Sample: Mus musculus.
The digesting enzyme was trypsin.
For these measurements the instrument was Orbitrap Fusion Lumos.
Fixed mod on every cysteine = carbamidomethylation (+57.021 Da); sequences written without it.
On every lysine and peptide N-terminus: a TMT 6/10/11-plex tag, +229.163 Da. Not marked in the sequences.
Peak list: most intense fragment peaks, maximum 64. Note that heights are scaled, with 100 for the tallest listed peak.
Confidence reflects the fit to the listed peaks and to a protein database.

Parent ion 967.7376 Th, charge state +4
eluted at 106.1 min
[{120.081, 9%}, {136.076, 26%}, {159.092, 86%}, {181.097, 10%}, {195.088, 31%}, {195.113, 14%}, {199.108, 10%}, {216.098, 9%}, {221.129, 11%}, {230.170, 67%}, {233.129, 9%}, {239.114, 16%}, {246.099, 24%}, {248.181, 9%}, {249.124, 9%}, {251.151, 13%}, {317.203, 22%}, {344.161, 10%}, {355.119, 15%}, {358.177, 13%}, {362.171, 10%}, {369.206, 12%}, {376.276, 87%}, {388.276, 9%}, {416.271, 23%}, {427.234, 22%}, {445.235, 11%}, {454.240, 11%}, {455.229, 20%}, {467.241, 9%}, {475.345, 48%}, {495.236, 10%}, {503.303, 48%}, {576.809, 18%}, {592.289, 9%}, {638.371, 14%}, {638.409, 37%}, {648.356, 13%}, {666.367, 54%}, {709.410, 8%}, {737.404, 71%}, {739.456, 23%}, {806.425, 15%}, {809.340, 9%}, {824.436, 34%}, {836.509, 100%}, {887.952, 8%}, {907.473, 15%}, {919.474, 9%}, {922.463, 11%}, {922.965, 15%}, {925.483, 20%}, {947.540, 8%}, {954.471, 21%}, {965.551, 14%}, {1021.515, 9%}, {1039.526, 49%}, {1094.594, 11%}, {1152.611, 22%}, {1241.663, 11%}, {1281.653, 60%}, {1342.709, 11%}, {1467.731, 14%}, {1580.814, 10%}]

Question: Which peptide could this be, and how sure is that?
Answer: {"SVSYASTNLEWLHGCPPPYHTFEEPTYVK": 0.99}

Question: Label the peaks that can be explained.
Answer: 376.28 y1 | 475.35 y2 | 638.41 y3 | 739.46 y4 | 836.51 y5 | 965.55 y6 | 1094.59 y7 | 1241.66 y8 | 1342.71 y9 | 317.20 b1 | 416.27 b2 | 503.30 b3 | 666.37 b4 | 737.40 b5 | 824.44 b6 | 925.48 b7 | 1039.53 b8 | 1152.61 b9 | 1281.65 b10 | 1467.73 b11 | 1580.81 b12 | 887.95 b14++ | 947.54 y6-H2O | 648.36 b4-H2O | 806.43 b6-H2O | 907.47 b7-H2O | 1021.52 b8-H2O | 388.28 a2 | 638.37 a4 | 709.41 a5 | 181.10 int(PT-H2O) | 195.09 int(HG) | 195.11 int(PP) | 199.11 int(PT) | 216.10 int(TN) | 221.13 int(TF-CO) | 239.11 int(HT) | 249.12 int(TF) | 251.15 int(LH) | 344.16 int(PTY-H2O) | 355.12 int(HGC) | 358.18 int(PPY) | 362.17 int(PTY) | 455.23 int(PPPY) | 495.24 int(PPYH) | 592.29 int(PPPYH) | 120.08 imm(F) | 136.08 imm(Y) | 159.09 imm(W) | 230.17 intact tag

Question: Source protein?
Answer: Cytochrome c oxidase subunit 1 (Mtco1, P00397), residues 484 to 512 (not unique: other genes encoding it, 3).

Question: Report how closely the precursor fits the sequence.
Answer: The calculated value is m/z 967.7328, and the resulting error is +5.0 ppm.

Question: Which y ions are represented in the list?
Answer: y1, y2, y3, y4, y5, y6, y7, y8 and y9.

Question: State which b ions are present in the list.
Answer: b1, b2, b3, b4, b5, b6, b7, b8, b9, b10, b11, b12 and b14.